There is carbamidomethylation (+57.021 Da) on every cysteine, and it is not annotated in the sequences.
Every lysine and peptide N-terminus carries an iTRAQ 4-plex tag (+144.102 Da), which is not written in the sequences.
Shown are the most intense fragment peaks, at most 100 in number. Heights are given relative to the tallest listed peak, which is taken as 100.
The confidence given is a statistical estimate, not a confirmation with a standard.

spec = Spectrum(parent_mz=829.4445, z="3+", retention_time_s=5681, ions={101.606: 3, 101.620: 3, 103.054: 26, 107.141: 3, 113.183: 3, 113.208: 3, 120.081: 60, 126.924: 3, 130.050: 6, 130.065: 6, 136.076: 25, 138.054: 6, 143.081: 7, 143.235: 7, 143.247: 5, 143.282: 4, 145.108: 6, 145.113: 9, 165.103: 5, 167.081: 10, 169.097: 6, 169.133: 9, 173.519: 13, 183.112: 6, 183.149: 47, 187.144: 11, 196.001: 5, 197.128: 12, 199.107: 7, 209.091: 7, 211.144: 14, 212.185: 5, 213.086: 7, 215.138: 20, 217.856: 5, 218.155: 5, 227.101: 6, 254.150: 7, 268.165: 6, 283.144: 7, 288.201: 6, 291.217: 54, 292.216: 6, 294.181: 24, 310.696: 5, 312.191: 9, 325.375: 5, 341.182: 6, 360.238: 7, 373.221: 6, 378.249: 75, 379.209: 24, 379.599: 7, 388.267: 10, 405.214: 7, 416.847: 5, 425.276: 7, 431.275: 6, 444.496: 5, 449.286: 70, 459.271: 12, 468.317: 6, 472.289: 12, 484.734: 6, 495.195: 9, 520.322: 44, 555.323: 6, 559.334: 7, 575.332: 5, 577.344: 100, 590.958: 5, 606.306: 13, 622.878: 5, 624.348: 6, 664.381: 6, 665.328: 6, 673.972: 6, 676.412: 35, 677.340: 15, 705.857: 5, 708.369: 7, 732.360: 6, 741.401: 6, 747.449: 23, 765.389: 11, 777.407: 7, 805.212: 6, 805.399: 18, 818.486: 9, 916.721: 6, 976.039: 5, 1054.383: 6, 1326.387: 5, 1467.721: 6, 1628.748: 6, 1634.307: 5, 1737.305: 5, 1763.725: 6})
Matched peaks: y1 = 291.217, y2 = 378.249, y3 = 449.286, y4 = 520.322, y5 = 577.344, y6 = 676.412, y7 = 747.449, y8 = 818.486, b3 = 459.271, b4 = 606.306, b5 = 677.340, b6 = 805.399, y2-H2O = 360.238, y5-H2O = 559.334, b6-CH4SO = 741.401, a3 = 431.275, a6 = 777.407, int. AA = 143.081, int. PL-CO = 183.149, int. LT-CO = 187.144, int. LT-H2O = 197.128, int. EP-CO = 199.107, int. EP-H2O = 209.091, int. PL = 211.144, int. LT = 215.138, int. EP = 227.101, int. PLT-H2O = 294.181, int. PLT = 312.191, int. PLTL = 425.276, imm(F) = 120.081, imm(Y) = 136.076
Ranked matches: {"VSQM[+15.9949]AQYFEPLTLAAVGAASK": "99%"}
Formula: C106[13C]6H180N26[15N]2O33S; Monoisotopic mass: 2485.3130 Da; Precursor mass error: -0.5 ppm; Explained intensity: 63%; Bonds covered: 12 of 20; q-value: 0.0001; From protein: Talin-1 (TLN1, Q9Y490); Location: 1731-1751; Order not shown by the fragments: V1-Q3, Y7-L13

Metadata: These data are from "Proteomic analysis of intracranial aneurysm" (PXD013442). Derived from Homo sapiens. Recorded for this sample: material: brain vessel tissue; groups in itraq mix: control and three intracranial aneurysm subgroups (pooled). Digestion was done with trypsin. Precursors were fragmented using HCD; instrument: LTQ Orbitrap.